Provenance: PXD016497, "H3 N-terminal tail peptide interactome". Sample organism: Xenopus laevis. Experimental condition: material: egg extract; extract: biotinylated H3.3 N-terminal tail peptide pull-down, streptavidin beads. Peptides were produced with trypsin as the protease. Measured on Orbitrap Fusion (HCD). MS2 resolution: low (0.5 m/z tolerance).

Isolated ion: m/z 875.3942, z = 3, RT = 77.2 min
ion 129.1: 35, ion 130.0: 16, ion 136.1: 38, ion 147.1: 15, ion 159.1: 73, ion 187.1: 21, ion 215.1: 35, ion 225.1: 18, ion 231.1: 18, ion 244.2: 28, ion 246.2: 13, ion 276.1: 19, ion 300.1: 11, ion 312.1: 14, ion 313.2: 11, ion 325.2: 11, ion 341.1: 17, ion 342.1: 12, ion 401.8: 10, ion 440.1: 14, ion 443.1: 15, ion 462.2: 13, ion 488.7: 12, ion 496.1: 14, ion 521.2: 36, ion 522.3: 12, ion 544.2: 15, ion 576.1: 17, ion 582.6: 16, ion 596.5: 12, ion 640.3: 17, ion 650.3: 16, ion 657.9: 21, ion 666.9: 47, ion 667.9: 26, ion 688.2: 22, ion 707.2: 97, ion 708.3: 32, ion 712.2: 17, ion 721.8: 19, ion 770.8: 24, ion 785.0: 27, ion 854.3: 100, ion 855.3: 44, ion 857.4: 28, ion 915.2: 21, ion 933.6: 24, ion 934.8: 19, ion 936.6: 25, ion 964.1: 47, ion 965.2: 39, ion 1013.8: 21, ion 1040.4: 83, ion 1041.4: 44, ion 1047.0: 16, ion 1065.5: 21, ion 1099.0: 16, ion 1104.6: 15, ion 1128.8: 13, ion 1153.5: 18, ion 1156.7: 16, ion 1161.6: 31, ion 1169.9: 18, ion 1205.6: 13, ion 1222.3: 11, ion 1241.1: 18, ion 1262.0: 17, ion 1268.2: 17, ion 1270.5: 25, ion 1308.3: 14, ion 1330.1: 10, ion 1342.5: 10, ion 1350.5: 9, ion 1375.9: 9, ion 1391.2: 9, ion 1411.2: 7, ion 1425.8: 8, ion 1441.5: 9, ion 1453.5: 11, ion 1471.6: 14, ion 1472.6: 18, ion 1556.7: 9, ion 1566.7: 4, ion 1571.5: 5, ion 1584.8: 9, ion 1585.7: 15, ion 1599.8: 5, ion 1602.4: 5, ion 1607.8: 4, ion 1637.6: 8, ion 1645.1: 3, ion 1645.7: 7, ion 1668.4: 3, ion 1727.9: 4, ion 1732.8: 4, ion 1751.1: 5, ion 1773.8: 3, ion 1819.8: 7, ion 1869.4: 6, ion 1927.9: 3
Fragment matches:
246.2	y2
521.2	y5
650.3	y6
707.2	y7
854.3	y8
1040.4	y9
1153.5	y10
1104.6	y19 2+
1342.5	b12
1471.6	b13
225.1	b2-H2O
312.1	b3-H2O
1453.5	b13-H2O
215.1	a2
136.1	imm Y
159.1	imm W
522.3	y5 isotope
708.3	y7 isotope
855.3	y8 isotope
What it could be:
1. ELSSFKEYGDEGEIWFGEGSMAR (0.99)
PTMs: none; Molecular formula: C116H166N28O40S; Monoisotopic mass: 2623.1537 Da; Mass error: +2.7 ppm; Cleavages seen: 9 of 22; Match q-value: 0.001; Taxon: Xenopus laevis; Order taken from the database: E1-S4, F5-G12, G19-M21, A22-R23